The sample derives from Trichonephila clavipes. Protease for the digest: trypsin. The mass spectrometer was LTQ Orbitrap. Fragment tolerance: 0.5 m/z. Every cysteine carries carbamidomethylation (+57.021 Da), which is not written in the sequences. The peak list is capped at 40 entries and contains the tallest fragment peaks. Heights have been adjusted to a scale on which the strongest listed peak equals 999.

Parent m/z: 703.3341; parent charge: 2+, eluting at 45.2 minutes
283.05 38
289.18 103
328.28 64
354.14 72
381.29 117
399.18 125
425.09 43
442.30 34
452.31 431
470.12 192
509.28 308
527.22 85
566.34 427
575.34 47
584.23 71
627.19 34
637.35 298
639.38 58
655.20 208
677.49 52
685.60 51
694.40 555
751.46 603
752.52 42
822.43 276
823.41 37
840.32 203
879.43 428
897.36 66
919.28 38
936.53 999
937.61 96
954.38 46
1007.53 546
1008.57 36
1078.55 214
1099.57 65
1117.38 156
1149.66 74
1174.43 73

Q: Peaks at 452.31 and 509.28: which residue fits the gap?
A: The difference is 56.97, which corresponds to glycine (G), residue mass 57.02.

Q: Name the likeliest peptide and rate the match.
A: GAGAAAAGGAGQGGYGGR
Confidence in the match: very high
Not ruled out: none

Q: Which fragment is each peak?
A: y3 = 289.18, b5 = 328.28, b6-18 = 381.29, b6 = 399.18, a7 = 442.30, y4 = 452.31, b7 = 470.12, y5 = 509.28, b8 = 527.22, y6 = 566.34, y14^2+ = 575.34, b9 = 584.23, b10-18 = 637.35, y16^2+ = 639.38, b10 = 655.20, y7-17 = 677.49, y8 = 751.46, y8 isotope = 752.52, y9 = 822.43, b12 = 840.32, y10 = 879.43, b13 = 897.36, y11-17 = 919.28, y11 = 936.53, y11 isotope = 937.61, b14 = 954.38, y12 = 1007.53, y12 isotope = 1008.57, y13 = 1078.55, b15-18 = 1099.57, b15 = 1117.38, y14 = 1149.66, b16 = 1174.43